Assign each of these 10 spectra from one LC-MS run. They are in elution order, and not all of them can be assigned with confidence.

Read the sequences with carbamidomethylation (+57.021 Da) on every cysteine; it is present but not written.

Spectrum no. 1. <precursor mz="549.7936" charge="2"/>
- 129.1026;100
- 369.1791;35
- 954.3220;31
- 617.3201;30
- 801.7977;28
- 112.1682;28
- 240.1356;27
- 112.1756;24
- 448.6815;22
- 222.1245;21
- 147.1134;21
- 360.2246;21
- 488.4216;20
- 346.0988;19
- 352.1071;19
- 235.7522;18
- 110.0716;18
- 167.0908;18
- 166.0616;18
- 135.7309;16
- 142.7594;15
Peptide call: [-17.0265]-QKELAGENVK, probable
Modified residues: cyclisation to pyroglutamate on the N-terminus
Elemental formula: C47H79N13O17
Precursor error: +0.9 ppm
Share of listed intensity explained: 46%
Bond coverage: 5 of 9
From protein: Large ribosomal subunit protein uL29 (rpmC, S6A262)
Peak labels: y1-18 at 129.1026, y1 at 147.1134, b2-18 at 222.1245, b2 at 240.1356, y3 at 360.2246, b3 at 369.1791, y6 at 617.3201

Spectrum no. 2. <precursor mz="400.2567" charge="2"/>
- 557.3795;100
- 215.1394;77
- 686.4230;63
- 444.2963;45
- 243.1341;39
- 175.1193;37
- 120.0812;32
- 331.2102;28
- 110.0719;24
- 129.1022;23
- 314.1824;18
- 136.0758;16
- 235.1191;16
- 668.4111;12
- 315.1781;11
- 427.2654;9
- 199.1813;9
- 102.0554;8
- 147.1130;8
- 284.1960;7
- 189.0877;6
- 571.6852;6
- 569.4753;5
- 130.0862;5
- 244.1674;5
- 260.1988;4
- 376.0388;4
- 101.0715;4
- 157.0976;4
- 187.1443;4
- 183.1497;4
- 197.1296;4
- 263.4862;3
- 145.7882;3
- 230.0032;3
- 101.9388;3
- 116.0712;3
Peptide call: IEIIGVR, probable
Modified residues: none
Elemental formula: C36H66N10O10
Precursor error: +3.1 ppm
Share of listed intensity explained: 72%
Bond coverage: 5 of 6
Peak labels: immonium E at 102.0554, internal GV-28 at 129.1022, internal GV at 157.0976, y1 at 175.1193, a2 at 215.1394, b2 at 243.1341, internal IIG at 284.1960, y3-17 at 314.1824, y3 at 331.2102, y4-17 at 427.2654, y4 at 444.2963, y5 at 557.3795, y6-18 at 668.4111, y6 at 686.4230

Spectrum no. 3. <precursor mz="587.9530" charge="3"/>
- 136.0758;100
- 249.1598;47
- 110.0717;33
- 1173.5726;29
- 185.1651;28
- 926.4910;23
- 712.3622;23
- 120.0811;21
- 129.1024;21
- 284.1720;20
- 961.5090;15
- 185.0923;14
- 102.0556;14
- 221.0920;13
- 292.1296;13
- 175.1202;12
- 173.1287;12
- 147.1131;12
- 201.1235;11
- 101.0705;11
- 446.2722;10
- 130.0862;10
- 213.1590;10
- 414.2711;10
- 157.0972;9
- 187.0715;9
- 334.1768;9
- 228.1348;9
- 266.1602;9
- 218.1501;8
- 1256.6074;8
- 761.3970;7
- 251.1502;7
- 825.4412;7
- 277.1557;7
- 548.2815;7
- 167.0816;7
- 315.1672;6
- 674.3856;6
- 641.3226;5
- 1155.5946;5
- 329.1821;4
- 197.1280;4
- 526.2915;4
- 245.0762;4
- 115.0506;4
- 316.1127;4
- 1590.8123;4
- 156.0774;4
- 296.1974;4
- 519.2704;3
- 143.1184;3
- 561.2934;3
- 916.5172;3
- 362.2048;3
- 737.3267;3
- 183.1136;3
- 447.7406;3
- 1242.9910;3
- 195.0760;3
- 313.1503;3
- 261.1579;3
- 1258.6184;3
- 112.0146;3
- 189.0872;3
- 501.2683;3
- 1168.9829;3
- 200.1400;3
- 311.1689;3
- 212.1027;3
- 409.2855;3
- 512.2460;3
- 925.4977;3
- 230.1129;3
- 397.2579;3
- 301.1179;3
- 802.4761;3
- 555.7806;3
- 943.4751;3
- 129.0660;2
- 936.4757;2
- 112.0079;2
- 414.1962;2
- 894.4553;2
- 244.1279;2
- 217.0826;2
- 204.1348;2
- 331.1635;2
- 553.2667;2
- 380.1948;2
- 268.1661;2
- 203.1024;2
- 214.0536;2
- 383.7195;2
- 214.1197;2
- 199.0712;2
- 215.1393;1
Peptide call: GGEGVADEMNKLDGLTR, probable
Modified residues: none
Elemental formula: C71H120N22O28S
Precursor error: +0.5 ppm
Share of listed intensity explained: 8%
Bond coverage: 8 of 16
Peak labels: immonium E at 102.0556, b2 at 115.0506, y1 at 175.1202, b4 at 301.1179, y6-17(2+) at 329.1821, y4 at 446.2722, y5 at 561.2934, y6 at 674.3856, y7 at 802.4761, y8 at 916.5172
Likely interfering peptide: LYGAVTTQTIADELHK (3+), giving y1 at 147.1131, b2 at 277.1557, y2 at 284.1720, b3 at 334.1768, y3 at 397.2579, y5 at 641.3226, y6 at 712.3622, y8 at 926.4910, y10 at 1155.5946

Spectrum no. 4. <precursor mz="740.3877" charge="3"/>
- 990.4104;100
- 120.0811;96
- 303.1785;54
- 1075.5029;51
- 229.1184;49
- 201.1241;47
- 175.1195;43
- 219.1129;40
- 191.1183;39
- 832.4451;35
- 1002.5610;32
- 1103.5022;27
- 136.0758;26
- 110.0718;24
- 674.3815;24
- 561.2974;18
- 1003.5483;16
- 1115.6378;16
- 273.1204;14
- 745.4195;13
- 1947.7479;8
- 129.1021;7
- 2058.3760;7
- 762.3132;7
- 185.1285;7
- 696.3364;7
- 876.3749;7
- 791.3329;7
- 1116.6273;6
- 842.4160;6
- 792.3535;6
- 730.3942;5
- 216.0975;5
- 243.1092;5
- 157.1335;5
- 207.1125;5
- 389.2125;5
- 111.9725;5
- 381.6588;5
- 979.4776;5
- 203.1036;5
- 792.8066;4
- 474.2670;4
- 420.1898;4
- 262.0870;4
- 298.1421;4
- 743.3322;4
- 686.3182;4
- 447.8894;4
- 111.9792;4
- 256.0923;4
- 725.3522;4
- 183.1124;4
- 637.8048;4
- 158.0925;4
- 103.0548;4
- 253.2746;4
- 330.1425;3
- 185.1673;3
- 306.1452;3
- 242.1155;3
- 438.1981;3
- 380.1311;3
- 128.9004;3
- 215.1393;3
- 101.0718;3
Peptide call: no peptide assigned
Seems to contain ions of: VEVNCHHNIIGLSALSAIDR (3+), giving y1 at 175.1195, b2 at 229.1184, y4 at 474.2670, y5 at 561.2974, y6 at 674.3815, y7 at 745.4195, b7 at 876.3749, y10 at 1002.5610, b9 at 1103.5022, y11 at 1115.6378

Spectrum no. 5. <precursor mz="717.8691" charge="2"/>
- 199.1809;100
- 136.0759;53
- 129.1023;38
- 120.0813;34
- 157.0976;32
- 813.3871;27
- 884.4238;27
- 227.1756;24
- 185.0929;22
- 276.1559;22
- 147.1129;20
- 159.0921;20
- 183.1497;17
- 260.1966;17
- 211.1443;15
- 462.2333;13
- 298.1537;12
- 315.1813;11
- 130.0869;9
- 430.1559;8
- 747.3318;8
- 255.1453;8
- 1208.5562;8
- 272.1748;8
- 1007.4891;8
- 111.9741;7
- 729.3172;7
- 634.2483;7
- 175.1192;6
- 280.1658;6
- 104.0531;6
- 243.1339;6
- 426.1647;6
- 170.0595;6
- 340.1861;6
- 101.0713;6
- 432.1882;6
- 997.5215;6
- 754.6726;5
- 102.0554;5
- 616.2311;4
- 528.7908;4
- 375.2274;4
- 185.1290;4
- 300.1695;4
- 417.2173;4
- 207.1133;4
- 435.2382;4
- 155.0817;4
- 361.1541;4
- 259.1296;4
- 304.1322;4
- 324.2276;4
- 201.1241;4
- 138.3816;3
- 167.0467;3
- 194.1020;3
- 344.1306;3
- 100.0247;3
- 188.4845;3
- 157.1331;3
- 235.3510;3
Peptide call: unknown

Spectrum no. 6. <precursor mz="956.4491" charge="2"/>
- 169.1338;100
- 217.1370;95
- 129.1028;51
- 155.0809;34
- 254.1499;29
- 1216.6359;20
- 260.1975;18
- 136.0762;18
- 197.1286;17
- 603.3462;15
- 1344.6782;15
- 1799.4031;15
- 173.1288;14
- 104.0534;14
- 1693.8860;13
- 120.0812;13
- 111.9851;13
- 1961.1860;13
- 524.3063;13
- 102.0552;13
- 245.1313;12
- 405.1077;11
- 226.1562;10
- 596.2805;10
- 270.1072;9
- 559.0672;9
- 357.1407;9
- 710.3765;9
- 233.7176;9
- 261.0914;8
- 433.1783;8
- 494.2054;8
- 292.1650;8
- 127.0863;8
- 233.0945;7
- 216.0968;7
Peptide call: IMEGSTFYCIGETYKI, probable
Modified residues: only the fixed ones
Elemental formula: C86H130N18O27S2
Precursor error: +2.2 ppm
Share of listed intensity explained: 31%
Bond coverage: 4 of 15
From protein: Phosphoribosylformylglycinamidine synthase subunit PurL (purL, S5ZXG4)
Peak labels: immonium E at 102.0552, immonium M at 104.0534, immonium F at 120.0812, immonium Y at 136.0762, a2 at 217.1370, b2 at 245.1313, y2 at 260.1975, internal YCIG at 494.2054, y4 at 524.3063, y6 at 710.3765

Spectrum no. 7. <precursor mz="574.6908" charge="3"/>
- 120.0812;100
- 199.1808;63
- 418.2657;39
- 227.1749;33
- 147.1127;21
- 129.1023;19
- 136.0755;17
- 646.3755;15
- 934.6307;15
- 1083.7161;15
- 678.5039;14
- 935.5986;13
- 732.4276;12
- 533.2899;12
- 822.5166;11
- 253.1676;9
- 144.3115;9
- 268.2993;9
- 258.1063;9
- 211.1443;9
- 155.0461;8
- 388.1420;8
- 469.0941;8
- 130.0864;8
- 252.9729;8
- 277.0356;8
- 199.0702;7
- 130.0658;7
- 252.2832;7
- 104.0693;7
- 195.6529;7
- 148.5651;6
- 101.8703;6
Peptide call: ILLRPLIDAAIDTGLK, probable
Modified residues: none
Elemental formula: C79H140N20O22
Precursor error: +3.2 ppm
Share of listed intensity explained: 41%
Bond coverage: 5 of 15
From protein: tRNA N6-adenosine threonylcarbamoyltransferase (gcp, S5ZTY0)
Peak labels: y1-18 at 129.1023, y1-17 at 130.0864, y1 at 147.1127, a2 at 199.1808, b2 at 227.1749, internal DAA at 258.1063, y4 at 418.2657, y5 at 533.2899, y6 at 646.3755

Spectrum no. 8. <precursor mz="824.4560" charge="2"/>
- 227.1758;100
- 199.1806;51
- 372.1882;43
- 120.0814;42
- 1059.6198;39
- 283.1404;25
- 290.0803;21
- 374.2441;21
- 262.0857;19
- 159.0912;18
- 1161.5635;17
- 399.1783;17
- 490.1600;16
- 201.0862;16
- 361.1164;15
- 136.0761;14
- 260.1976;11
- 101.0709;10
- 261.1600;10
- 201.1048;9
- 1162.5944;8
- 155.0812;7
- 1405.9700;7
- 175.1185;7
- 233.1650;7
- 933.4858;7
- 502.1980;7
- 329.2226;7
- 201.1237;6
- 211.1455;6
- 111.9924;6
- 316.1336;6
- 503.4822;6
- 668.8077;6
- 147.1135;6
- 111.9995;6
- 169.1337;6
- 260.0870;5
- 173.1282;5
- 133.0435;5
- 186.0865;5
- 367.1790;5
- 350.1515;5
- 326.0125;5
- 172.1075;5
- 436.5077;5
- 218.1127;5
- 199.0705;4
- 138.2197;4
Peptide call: ILFLPMSADESAILK, likely
Peak labels: immonium F at 120.0814, y1 at 147.1135, a2 at 199.1806, b2 at 227.1758, y2 at 260.1976, internal PMS at 316.1336, b3 at 374.2441, internal PMSAD at 502.1980, y9 at 933.4858

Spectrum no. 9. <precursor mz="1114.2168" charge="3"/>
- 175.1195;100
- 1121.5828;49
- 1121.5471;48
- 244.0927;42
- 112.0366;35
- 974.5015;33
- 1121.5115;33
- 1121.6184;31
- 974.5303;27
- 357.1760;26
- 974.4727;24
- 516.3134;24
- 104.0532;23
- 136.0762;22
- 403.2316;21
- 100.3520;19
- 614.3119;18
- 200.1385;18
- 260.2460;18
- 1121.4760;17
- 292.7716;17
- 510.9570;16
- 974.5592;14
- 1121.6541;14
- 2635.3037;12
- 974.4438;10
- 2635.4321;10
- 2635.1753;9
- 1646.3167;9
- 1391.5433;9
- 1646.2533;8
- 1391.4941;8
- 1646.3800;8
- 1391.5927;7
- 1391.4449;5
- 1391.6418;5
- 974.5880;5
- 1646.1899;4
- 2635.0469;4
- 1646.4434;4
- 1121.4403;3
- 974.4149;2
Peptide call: no peptide assigned

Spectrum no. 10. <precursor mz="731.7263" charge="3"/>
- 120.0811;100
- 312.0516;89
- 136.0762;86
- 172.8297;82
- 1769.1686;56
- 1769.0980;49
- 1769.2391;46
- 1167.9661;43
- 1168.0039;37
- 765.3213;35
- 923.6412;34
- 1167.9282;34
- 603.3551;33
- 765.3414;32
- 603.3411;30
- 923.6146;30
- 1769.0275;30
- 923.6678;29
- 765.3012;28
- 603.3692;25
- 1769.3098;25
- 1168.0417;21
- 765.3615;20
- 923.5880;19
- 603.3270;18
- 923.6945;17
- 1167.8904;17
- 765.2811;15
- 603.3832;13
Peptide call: not identified

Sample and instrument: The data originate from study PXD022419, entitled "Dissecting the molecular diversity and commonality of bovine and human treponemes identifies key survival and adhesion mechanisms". Peptides were generated by digestion with trypsin. The spectra were recorded on Q Exactive.